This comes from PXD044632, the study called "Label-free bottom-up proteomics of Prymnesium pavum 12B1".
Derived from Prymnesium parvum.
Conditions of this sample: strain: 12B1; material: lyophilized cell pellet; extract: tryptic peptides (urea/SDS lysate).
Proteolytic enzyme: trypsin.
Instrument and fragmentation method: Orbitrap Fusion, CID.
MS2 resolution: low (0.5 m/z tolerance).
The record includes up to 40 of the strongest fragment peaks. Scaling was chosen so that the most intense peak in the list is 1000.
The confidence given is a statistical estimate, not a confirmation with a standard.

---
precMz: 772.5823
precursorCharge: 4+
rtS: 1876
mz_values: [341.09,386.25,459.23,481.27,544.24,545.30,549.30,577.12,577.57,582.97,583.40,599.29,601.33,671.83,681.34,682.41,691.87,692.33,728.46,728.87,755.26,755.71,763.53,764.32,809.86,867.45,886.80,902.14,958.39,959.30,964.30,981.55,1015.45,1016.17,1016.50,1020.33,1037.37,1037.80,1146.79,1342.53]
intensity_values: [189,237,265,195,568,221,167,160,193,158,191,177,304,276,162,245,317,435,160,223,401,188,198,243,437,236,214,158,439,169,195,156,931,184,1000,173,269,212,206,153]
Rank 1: KGSAEAGPSTEPDDKC[Carbamidomethyl]DGGMTEADHGTPAAK
Confidence in the match: highly likely, 90%
Other candidates: none close
PTMs: carbamidomethylation on C16
Calculated monoisotopic mass: 3086.3193 Da
Error: -6.2 ppm
Matched intensity: 38%
Cleavages seen: 8 of 30
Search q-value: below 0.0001
Protein match: AAA domain-containing protein (AB1Y20_020639, A0AB34JVR8)
Taxon: Prymnesium parvum
Measured neutral mass: 3086.300 Da
Stretches of unproven order: K1-G7, P8-E11, P12-G18, G19-M20, T21-E22, H25-T27, P28-K31
Interpreted peaks:
| m/z | ion |
|---|---|
| 386.25 | y4 |
| 544.24 | b6 or y6 |
| 549.30 | y11^2 |
| 582.97 | y17^3 or b17^3 |
| 601.33 | b7 |
| 671.83 | b14^2 or y14^2 |
| 681.34 | y7 |
| 691.87 | y20^3 |
| 867.45 | y9 |
| 902.14 | b18^2 |
| 1015.45 | b11 |
| 1037.37 | y20^2 or b21-18^2 |
| 1146.79 | b23^2 |
| 1342.53 | y14 or b14 |